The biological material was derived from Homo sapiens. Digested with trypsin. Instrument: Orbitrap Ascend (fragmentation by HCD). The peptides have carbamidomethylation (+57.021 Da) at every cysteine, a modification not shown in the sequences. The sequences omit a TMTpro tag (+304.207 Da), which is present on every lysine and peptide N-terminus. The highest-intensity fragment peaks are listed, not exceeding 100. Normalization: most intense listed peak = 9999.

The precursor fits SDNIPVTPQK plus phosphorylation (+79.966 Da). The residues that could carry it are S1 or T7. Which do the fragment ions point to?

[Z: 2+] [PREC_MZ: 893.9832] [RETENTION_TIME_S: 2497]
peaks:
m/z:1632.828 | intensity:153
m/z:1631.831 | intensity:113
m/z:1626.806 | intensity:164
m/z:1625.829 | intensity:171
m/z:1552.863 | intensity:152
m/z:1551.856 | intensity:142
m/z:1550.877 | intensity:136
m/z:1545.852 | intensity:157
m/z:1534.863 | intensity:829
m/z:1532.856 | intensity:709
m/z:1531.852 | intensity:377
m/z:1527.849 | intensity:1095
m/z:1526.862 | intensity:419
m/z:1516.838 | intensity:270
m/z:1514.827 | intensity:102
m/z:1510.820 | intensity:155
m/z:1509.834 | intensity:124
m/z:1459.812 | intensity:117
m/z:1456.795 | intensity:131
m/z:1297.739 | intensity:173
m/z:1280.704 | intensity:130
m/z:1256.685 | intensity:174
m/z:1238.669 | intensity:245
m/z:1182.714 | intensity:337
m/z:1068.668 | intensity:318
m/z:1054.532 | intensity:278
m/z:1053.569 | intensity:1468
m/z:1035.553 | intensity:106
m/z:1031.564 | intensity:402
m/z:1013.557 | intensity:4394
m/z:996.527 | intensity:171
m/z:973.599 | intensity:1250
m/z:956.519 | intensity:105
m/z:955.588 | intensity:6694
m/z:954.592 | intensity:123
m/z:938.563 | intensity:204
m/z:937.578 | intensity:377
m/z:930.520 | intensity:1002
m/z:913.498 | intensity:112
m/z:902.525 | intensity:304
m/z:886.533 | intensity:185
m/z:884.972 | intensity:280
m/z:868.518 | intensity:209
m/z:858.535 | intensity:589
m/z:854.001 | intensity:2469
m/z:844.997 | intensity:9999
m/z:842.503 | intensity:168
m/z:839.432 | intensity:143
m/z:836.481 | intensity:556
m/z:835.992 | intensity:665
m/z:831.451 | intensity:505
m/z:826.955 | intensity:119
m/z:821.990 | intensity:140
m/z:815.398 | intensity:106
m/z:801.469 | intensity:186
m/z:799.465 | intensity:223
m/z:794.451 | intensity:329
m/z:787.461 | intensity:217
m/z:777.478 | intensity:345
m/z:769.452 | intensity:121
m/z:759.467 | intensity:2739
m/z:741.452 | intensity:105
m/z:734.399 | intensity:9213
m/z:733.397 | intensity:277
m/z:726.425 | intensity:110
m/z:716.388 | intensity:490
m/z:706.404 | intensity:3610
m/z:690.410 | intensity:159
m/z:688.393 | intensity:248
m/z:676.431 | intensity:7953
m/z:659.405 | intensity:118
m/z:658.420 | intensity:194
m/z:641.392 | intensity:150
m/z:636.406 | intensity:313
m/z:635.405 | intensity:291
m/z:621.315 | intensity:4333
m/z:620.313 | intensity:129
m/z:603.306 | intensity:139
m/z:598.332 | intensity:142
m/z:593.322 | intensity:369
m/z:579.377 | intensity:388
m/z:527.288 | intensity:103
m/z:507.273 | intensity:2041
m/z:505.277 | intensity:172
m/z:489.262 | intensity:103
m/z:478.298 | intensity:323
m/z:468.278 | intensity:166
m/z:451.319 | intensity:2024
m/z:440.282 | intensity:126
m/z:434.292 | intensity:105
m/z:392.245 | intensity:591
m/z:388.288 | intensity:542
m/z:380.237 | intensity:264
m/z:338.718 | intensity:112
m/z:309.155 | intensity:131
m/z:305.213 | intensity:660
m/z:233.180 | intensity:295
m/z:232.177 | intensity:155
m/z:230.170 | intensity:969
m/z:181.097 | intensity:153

The site is T7, and the peptide is written SDNIPVT[Phospho]PQK. b2 at 507.273, b3 at 621.315 and b4 at 734.399 can be explained by T7 but not by S1.

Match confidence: secure
Labelled peaks:
intact tag	305.21
b1	392.25
y1-NH3	434.29
y1	451.32
y6-H3PO4 2+	478.30
b2-H2O	489.26
b2	507.27
y6 2+	527.29
y2	579.38
a3	593.32
b3-H2O	603.31
b3	621.32
y3-H2O	658.42
y3-NH3	659.41
y3	676.43
a4	706.40
b4-H2O	716.39
b4	734.40
y4-H3PO4	759.47
b5	831.45
y4-H2O	839.43
prec-H3PO4 2+	845.00
y5-H3PO4	858.54
prec-H2O 2+	884.97
a6	902.53
b6-NH3	913.50
b6	930.52
y6-H3PO4	955.59
y5	956.52
b7-H3PO4	1013.56
y6-H2O	1035.55
y6	1053.57
y7-H3PO4	1068.67
y8-H3PO4	1182.71
b9-H3PO4	1238.67
y9-H3PO4	1297.74